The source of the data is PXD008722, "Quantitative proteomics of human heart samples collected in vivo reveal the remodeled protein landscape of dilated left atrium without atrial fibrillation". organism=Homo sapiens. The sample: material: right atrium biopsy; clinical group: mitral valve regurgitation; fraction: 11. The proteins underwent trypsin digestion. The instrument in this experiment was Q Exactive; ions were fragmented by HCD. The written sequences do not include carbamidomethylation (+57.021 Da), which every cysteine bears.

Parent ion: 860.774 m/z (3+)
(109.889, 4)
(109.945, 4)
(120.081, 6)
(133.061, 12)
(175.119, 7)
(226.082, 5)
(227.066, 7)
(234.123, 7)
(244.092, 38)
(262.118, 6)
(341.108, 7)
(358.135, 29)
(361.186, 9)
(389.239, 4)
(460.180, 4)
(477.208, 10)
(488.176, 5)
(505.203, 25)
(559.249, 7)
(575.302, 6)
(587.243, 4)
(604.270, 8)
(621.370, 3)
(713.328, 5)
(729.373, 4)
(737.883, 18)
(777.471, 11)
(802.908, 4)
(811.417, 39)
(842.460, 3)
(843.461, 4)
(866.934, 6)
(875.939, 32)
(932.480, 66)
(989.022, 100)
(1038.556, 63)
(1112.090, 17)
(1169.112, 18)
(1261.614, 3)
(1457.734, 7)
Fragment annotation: [(175.119, "y1 +R"), (621.370, "y5"), (777.471, "y6 +R"), (389.239, "y6 2+"), (575.302, "y9 2+ +EQD"), (737.883, "y12 2+ +PVE"), (811.417, "y13 2+ +F"), (875.939, "y14 2+ +E"), (932.480, "y15 2+ +L"), (989.022, "y16 2+ +I"), (1038.556, "y17 2+ +V"), (1112.090, "y18 2+ +F"), (1169.112, "y19 2+ +N"), (244.092, "b2 +DQ"), (358.135, "b3 +N"), (505.203, "b4 +F"), (604.270, "b5 +V"), (1261.614, "y10-NH3"), (1457.734, "y12-NH3"), (729.373, "y12-NH3 2+"), (802.908, "y13-NH3 2+"), (866.934, "y14-H2O 2+"), (226.082, "b2-H2O"), (227.066, "b2-NH3"), (341.108, "b3-NH3"), (488.176, "b4-NH3"), (587.243, "b5-NH3"), (477.208, "a4"), (234.123, "internal-NF-CO"), (262.118, "internal-NF"), (361.186, "internal-NFV"), (120.081, "immonium F")]
Call: DQNFVILEFPVEEQDRVLSFR
Assignment confidence: 99%
Mods: none | Molecular formula: C117H178N30O36 | Monoisotopic mass: 2579.3020 Da | Backbone bonds with an ion: 12 of 20 | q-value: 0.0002 | From protein: Platelet endothelial cell adhesion molecule (PECAM1, P16284) | Precursor neutral mass: 2579.300 Da | Order taken from the database: D1-Q2, P10-E12, E13-D15, V17-F20